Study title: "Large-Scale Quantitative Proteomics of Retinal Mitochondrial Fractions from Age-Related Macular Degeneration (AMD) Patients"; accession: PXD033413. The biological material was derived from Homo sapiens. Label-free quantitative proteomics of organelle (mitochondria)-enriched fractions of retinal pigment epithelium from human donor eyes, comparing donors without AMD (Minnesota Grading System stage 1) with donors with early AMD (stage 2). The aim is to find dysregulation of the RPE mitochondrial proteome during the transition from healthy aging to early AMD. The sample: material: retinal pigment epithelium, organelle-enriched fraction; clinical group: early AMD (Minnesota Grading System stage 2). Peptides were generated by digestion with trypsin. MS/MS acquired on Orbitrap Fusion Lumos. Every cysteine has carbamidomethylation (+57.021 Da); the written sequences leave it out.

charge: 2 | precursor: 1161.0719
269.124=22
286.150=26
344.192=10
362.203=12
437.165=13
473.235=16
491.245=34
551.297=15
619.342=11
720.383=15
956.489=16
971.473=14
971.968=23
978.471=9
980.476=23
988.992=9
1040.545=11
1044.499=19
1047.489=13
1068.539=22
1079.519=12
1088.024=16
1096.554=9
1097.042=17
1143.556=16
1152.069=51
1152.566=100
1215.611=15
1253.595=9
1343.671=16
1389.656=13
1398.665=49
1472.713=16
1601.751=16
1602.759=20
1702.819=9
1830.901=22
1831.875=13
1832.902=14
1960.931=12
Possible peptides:
#1 ERPPAPSSFVFQEETKEQSK	secure, 99%
Formula: C102H157N27O35 | Calculated mass: 2320.1335 Da | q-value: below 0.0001 | Residues whose order the peaks leave open: P3-A5, P6-V10
Explained peaks: 1152.566 is precursor-NH3++, 1152.069 is precursor-H2O++, 491.245 is y4, 286.150 is b2, 971.968 is b17-NH3++, 980.476 is b17++, 1068.539 is b10, 269.124 is b2-NH3, 1830.901 is b16, 1602.759 is b14 13C, 1044.499 is b18++, 1472.713 is b13, 473.235 is y4-H2O, 1343.671 is b12, 1601.751 is b14, 1088.024 is b19++, 720.383 is y6, 551.297 is b5, 1215.611 is b11, 971.473 is b17-H2O++, 362.203 is y3, 1079.519 is b19-NH3++, 1040.545 is a10, 619.342 is y5, 344.192 is y3-H2O, 978.471 is y8, 1253.595 is y10, 1702.819 is b15, 1096.554 is y19++